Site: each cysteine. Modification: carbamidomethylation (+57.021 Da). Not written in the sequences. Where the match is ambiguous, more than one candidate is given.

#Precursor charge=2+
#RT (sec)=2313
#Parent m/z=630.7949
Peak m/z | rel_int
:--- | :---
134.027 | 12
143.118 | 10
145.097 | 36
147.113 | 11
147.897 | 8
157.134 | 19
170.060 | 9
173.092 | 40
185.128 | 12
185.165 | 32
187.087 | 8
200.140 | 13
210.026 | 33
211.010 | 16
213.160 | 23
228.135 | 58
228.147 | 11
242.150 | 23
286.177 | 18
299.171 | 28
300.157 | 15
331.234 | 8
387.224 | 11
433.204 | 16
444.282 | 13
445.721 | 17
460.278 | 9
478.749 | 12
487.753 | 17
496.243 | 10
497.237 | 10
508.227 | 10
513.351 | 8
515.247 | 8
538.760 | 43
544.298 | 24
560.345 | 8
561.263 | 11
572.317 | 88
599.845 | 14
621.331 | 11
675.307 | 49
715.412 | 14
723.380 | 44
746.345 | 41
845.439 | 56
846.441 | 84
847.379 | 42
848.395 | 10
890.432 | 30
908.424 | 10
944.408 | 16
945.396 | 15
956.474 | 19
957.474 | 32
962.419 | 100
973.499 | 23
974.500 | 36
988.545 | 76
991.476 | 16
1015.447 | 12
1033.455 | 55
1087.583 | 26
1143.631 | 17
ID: (carb)-ALADTANQREE
Confidence: more likely than not
Runners-up: none in contention
Fragment matches: 200.140: a2+, 228.135: b2+, 299.171: b3+, 300.157: internal LAD, 433.204: y3+, 497.237: b5-H2O+, 508.227: y9-H2O++, 515.247: b5+, 561.263: y4+, 675.307: y5+, 746.345: y6+, 944.408: y8-H2O+, 945.396: y8-NH3+, 962.419: y8+, 1015.447: y9-H2O+, 1033.455: y9+

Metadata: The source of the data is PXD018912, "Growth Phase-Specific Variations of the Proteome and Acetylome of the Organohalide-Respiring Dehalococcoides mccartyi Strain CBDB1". The analysed material came from Dehalococcoides mccartyi CBDB1. The study examines how the proteome and the lysine acetylome of the organohalide-respiring bacterium Dehalococcoides mccartyi strain CBDB1 change across growth phases when it grows on 1,2,3-trichlorobenzene. Triplicate cultures were harvested in exponential and stationary phase. A second experiment also covered the inoculum and a control culture without electron acceptor, alongside transcript quantification of reductive dehalogenase genes. Recorded for this sample: strain: CBDB1; material: cells; medium: carbonate-buffered synthetic medium with acetate, hydrogen and 1,2,3-trichlorobenzene. The digestion used trypsin.